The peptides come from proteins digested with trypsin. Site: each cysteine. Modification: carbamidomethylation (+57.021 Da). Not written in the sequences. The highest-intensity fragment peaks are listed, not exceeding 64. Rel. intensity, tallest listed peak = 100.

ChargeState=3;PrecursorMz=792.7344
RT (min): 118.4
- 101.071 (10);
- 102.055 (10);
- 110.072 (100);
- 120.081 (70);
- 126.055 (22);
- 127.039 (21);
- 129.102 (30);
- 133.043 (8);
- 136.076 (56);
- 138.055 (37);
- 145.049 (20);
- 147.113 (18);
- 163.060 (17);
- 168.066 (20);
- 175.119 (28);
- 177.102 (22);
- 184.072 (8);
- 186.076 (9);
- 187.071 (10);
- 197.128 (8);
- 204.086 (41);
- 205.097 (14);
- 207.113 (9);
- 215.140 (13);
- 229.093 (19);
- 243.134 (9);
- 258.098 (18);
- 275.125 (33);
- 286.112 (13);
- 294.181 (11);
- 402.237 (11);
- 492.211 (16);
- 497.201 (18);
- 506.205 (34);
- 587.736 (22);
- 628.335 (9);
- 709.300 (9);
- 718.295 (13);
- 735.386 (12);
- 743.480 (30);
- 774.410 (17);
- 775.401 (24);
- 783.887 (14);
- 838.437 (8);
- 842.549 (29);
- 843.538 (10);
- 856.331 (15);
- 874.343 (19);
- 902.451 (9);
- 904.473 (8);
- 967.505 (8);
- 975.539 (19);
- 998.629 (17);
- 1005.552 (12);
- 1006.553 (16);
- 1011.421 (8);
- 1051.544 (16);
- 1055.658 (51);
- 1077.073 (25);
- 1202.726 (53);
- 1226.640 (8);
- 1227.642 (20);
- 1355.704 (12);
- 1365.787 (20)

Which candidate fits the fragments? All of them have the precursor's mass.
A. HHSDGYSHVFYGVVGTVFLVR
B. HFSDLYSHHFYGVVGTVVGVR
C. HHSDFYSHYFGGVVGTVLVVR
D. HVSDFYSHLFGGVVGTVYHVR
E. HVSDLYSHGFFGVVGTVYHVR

The answer is HHSDFYSHYFGGVVGTVLVVR, option C. Number of matched b and y ions: 3 for A, 1 for B, 14 for C, 1 for D and 1 for E.

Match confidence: very high
Annotation: 110.072 imm(H), 120.081 imm(F), 136.076 imm(Y), 1202.726 y12, 1055.658 y11, 506.205 b8²⁺, 275.125 b2, 743.480 y7, 842.549 y8, 175.119 y1, 177.102 internal-FG-CO, 587.736 b9²⁺, 1365.787 y13, 874.343 b7, 497.201 b8-H2O²⁺, 998.629 y10, 1051.544 y19²⁺, 856.331 b7-H2O, 205.097 internal-FG, 718.295 b12²⁺, 709.300 b12-H2O²⁺, 1011.421 b8